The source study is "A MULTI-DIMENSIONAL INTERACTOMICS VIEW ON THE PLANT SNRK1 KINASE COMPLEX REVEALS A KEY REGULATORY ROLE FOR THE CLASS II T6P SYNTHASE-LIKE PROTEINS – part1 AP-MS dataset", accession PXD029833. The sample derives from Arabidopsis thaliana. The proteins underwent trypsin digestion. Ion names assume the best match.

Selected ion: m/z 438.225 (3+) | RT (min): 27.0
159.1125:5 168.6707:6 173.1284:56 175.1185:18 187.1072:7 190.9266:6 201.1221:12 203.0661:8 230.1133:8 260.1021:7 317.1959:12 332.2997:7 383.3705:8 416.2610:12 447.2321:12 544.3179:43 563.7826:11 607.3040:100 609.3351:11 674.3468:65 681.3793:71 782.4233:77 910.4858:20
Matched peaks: y1 = 175.1185; y3 = 317.1959; y4 = 416.2610; y5 = 544.3179; y6 = 681.3793; y7 = 782.4233; y8 = 910.4858; y10^2 = 563.7826; y11^2 = 607.3040; b2 = 187.1072; y8-17^2 = 447.2321; a2 = 159.1125; internal SD = 203.0661; internal TQ = 230.1133
Peptide: VSDTQTHQVAAR
Assignment confidence: 0.99
Elemental formula: C53H89N19O20
Order not shown by the fragments: D3-T4